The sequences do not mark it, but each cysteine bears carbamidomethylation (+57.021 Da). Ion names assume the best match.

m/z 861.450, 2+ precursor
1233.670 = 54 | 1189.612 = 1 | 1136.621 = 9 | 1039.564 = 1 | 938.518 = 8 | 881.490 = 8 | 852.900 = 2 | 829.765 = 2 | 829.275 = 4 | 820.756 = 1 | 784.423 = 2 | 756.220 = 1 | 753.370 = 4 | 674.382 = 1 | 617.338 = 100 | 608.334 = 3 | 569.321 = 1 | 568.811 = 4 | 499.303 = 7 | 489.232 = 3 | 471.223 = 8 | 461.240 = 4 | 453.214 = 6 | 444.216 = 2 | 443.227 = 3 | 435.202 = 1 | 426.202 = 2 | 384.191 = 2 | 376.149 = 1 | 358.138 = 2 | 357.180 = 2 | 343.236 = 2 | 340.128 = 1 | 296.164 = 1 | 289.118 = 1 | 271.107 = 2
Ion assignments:
- y5, 499.303
- y9, 881.490
- y10 +G, 938.518
- y11 +T, 1039.564
- y12 +P, 1136.621
- y12^2, 568.811
- y13 +P, 1233.670
- y13^2, 617.338
- b4, 289.118
- b5 +S, 376.149
- b6 +L, 489.232
- y13-18^2, 608.334
- b4-18, 271.107
- b5-18, 358.138
- b6-18, 471.223
- a6, 461.240
- int. PPT, 296.164
Peptide matches:
  SGGSSLPPTGPPSTPGLGR, very high
Monoisotopic mass: 1720.8744 Da
Cleavages seen: 8 of 18
From protein: Leukocyte immunoglobulin-like receptor subfamily B member 3 (LILRB3, O75022)
Location: 422-440
Species: Homo sapiens
Precursor neutral mass: 1720.885 Da
Stretches of unproven order: S1-S4, P11-T14, P15-R19

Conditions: The origin of the sample is Homo sapiens. MS2 fragmentation method: HCD.